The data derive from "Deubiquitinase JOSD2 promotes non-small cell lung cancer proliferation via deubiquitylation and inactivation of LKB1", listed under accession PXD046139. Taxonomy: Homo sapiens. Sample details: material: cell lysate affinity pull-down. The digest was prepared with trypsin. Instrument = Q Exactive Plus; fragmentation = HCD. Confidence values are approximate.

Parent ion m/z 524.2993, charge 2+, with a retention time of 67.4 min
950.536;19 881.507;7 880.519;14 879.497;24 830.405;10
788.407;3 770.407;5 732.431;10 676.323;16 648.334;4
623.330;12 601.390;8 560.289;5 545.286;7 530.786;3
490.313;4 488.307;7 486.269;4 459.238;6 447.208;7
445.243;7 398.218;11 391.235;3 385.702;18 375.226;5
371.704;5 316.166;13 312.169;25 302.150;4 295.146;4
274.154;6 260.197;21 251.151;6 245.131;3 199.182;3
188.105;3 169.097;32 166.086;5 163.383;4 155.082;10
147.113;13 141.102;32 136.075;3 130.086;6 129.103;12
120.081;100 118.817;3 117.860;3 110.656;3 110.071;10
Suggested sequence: PAFMLLDLK
Est. probability: 0.99
Other candidates: none
Mods: none | Protein's organism: Homo sapiens | Measured neutral mass: 1046.584 Da | Residues the ladder does not order: none
Peak assignments: 120.081 imm(F); 129.103 y1-H2O+; 130.086 y1-NH3+; 141.102 a2+; 147.113 y1+; 169.097 b2+; 245.131 internal ML; 260.197 y2+; 316.166 b3+; 375.226 y3+; 447.208 b4+; 488.307 y4+; 560.289 b5+; 601.390 y5+; 732.431 y6+; 788.407 b7+; 879.497 y7+; 950.536 y8+